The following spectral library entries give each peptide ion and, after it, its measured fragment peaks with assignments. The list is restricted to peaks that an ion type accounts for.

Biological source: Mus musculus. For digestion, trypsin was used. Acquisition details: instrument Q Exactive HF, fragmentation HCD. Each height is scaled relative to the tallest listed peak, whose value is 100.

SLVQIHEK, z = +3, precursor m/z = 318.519
110.072 100 <immonium H>
129.103 13 <y1-H2O>
130.087 7 <y1-NH3>
147.112 15 <y1>
173.129 42 <a2>
201.125 5 <b2>
223.155 5 <int(IH-CO)>
228.135 4 <int(VQ)>
251.151 9 <int(IH)>
267.108 5 <int(HE)>
395.704 14 <b7-NH3²⁺>
413.213 8 <y3>
526.299 9 <y4>
637.328 7 <y5-NH3>
654.355 8 <y5>
790.399 21 <b7-NH3>
ID confidence: 95%

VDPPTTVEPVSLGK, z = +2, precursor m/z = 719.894
129.102 8 <y1-H2O>
130.086 4 <y1-NH3>
147.113 9 <y1>
204.134 10 <y2>
317.219 3 <y3>
404.251 5 <y4>
564.318 12 <y11²⁺>
600.371 8 <y6>
603.840 5 <y12-H2O²⁺>
612.845 100 <y12²⁺>
625.321 6 <int(PPTTVE)>
729.415 4 <y7>
929.532 5 <y9>
1030.576 5 <y10>
1127.634 9 <y11>
ID confidence: 99%

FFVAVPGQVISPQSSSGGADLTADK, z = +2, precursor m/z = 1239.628
120.080 12 <immonium F>
147.113 9 <y1>
171.114 11 <int(VA)>
247.144 11 <int(FV)>
267.148 14 <a2>
270.180 10 <int(VAV)>
283.140 21 <int(PGQ)>
295.144 42 <b2>
318.180 35 <int(FVA)>
382.209 32 <int(VPGQ)>
394.212 71 <b3>
417.248 20 <int(FVAV)>
437.254 31 <a4>
465.249 100 <b4>
495.289 20 <int(PGQVI)>
536.322 25 <a5>
547.309 12 <y5>
564.315 26 <b5>
582.319 13 <int(PGQVIS)>
847.421 11 <y9>
949.453 10 <y20-NH3²⁺>
957.975 67 <y20²⁺>
1021.484 9 <y11>
1108.505 11 <y12>
1333.615 54 <y14>
1420.647 51 <y15>
1533.717 19 <y16>
1632.792 10 <y17>
1914.935 70 <y20>
ID confidence: 99%

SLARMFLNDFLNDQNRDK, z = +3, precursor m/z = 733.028
101.071 12 <immonium Q>
120.081 100 <immonium F>
129.102 18 <y1-H2O>
130.086 14 <y1-NH3>
147.113 29 <y1>
173.128 36 <a2>
201.123 17 <b2>
230.077 15 <int(ND)>
244.166 16 <a3>
322.161 14 <y5-NH3²⁺>
501.751 13 <y8²⁺>
524.766 25 <b9²⁺>
575.286 23 <y9²⁺>
660.342 23 <y5>
706.372 21 <b6>
775.369 25 <y6>
819.456 26 <b7>
872.390 26 <y7-NH3>
889.411 79 <y7>
933.505 12 <b8>
1002.497 31 <y8>
1048.524 93 <b9>
1195.590 31 <b10>
ID confidence: 90%